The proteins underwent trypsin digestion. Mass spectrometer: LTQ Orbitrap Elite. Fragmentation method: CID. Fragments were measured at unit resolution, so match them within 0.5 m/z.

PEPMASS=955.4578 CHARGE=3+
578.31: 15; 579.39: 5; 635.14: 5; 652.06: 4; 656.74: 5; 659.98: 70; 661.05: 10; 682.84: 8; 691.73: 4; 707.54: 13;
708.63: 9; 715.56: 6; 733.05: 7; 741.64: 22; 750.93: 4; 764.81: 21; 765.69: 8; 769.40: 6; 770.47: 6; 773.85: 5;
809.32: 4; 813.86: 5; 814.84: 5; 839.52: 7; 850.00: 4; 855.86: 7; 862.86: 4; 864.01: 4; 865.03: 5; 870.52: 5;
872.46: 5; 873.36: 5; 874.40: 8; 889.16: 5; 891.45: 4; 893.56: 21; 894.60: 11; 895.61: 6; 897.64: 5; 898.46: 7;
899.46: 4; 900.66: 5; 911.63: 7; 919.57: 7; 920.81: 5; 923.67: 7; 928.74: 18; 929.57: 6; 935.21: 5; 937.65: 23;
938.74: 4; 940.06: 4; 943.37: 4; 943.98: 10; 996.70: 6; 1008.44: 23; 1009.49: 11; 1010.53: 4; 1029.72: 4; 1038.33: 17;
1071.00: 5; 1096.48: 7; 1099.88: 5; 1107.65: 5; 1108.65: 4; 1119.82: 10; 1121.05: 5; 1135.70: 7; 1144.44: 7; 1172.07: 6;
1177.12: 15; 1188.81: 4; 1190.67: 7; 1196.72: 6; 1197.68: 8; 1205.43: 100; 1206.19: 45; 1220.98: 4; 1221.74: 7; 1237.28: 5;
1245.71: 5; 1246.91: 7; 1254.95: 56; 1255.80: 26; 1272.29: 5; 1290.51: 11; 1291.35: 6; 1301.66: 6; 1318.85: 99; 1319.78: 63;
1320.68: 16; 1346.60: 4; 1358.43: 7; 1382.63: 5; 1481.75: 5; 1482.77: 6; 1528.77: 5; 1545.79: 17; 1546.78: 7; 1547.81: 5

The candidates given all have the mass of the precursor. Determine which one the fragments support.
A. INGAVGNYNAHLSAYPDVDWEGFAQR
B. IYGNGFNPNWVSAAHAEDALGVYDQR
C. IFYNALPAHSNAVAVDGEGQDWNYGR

Option: A; peptide: INGAVGNYNAHLSAYPDVDWEGFAQR. Matches among the b and y ions: 25 for A, 5 for B and 5 for C.

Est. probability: 0.90
Interpreted peaks:
578.31,y5
579.39,y5 isotope
682.84,b14-H2O++
707.54,y6
764.81,b15-H2O++ or b15-NH3++
893.56,y7
894.60,y7 isotope
1008.44,y8
1009.49,y8 isotope
1038.33,y18++
1107.65,y9
1177.12,y20++
1205.43,y21++
1254.95,y22++
1290.51,y23++
1318.85,y24++
1382.63,b14
1482.77,y12
1545.79,b15
1546.78,b15 isotope